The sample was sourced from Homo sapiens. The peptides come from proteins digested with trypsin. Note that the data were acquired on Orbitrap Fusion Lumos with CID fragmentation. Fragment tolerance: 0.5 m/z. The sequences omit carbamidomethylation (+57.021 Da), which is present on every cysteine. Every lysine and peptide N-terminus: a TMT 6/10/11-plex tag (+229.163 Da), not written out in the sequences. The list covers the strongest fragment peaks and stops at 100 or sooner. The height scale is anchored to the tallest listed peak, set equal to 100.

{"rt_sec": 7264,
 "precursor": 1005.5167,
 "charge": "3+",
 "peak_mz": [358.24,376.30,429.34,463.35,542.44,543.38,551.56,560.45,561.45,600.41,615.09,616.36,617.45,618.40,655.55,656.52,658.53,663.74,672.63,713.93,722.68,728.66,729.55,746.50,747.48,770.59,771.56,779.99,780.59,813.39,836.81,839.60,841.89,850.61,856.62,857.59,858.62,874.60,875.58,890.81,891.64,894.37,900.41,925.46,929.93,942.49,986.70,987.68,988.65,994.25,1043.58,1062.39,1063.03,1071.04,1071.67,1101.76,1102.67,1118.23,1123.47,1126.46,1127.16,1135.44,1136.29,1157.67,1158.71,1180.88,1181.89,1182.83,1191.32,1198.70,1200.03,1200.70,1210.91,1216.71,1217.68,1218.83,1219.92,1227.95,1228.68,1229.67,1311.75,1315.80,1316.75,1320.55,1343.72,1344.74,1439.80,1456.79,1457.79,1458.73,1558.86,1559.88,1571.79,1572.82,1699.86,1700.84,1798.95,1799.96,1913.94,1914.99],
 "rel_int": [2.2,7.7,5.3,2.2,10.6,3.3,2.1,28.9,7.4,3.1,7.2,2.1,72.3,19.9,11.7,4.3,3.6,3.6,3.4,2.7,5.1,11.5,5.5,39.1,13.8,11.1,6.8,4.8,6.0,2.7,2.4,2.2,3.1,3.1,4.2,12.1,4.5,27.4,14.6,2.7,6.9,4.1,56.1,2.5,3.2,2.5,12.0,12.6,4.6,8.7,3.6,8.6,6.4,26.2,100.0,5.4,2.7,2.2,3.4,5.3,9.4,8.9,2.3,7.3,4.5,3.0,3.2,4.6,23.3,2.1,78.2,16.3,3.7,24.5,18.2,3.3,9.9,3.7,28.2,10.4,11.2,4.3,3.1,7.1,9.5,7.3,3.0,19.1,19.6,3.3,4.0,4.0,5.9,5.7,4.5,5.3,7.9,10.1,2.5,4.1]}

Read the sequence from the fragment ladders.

From precursor m/z 1005.5167 and charge 3+, the neutral mass comes to 3013.528 Da.

The y ions, taken from the C-terminus, build up from water plus a proton (19.018):
y1 376.30: +357.28 = K(+229.16)
y2 463.35: +87.05 = S
y3 560.45: +97.10 = P
y4 617.45: +57.00 = G
y5 746.50: +129.05 = E
y6 874.60: +128.10 = Q
y7 987.68: +113.08 = L/I
y8 1101.76: +114.08 = N
y9 1216.71: +114.95 = D
y10 1315.80: +99.09 = V
y12 1558.86: +243.06 = a gap (could be D + Q, or E + N, or G + W, or R + S, in either order)
Step from the final y ion to the whole peptide (MH+): 1455.68 = a stretch of undetermined residues

Here is the b series, read from the N-terminus and starting from a proton (1.007):
b1 358.24: +357.23 = Q with the terminal +229.16
b2 429.34: +71.10 = A
b3 542.44: +113.10 = L/I
b4 655.55: +113.11 = L/I
b5 770.59: +115.04 = D
b6 857.59: +87.00 = S
b 1043.58: +185.99 = a gap (could be W, or A + D, or E + G, or S + V, in either order)
b 1157.67: +114.09 = N
b 1228.68: +71.01 = A
b 1343.72: +115.04 = D
b 1456.79: +113.07 = L/I
b 1571.79: +115.00 = D
b 1699.86: +128.07 = Q
b 1798.95: +99.09 = V
b 1913.94: +114.99 = D

From these steps alone: QALLDS<gap 185.99>NADLDQVDNLQEGPSK. Leu and Ile weigh the same, so both are written L.

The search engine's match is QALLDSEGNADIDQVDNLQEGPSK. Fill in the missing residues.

EG weighs 186.064, for the gap of 185.99.
Whole peptide: calculated 3013.525 Da, measured 3013.528.

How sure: almost certain, 99%
Ion assignments:
b1 358.24
y1 376.30
b2 429.34
y2 463.35
b3 542.44
y3 560.45
y3 M+1 561.45
y4-NH3 600.41
y4 617.45
y4 M+1 618.40
b4 655.55
b4 M+1 656.52
y10^2 658.53
y5 746.50
y5 M+1 747.48
b5 770.59
b5 M+1 771.56
y12^2 779.99
b6-H2O 839.60
b14^2 850.61
y6-H2O 856.62
b6 857.59
b6 M+1 858.62
y6 874.60
y6 M+1 875.58
b15^2 900.41
y16^2 or b7 986.70
y7 987.68
y7 M+1 988.65
b8 1043.58
b18-H2O^2 1062.39
y8 1101.76
y8 M+1 1102.67
b19^2 1135.44
b9 1157.67
b9 M+1 1158.71
y20^2 1180.88
y9-H2O 1198.70
b20^2 1200.03
a10 1200.70
y9 1216.71
y9 M+1 1217.68
b10 1228.68
b10 M+1 1229.67
y10 1315.80
y10 M+1 1316.75
b11 1343.72
b11 M+1 1344.74
b12-NH3 1439.80
b12 1456.79
b12 M+1 1457.79
y12 1558.86
y12 M+1 1559.88
b13 1571.79
b13 M+1 1572.82
b14 1699.86
b14 M+1 1700.84
b15 1798.95
b15 M+1 1799.96
b16 1913.94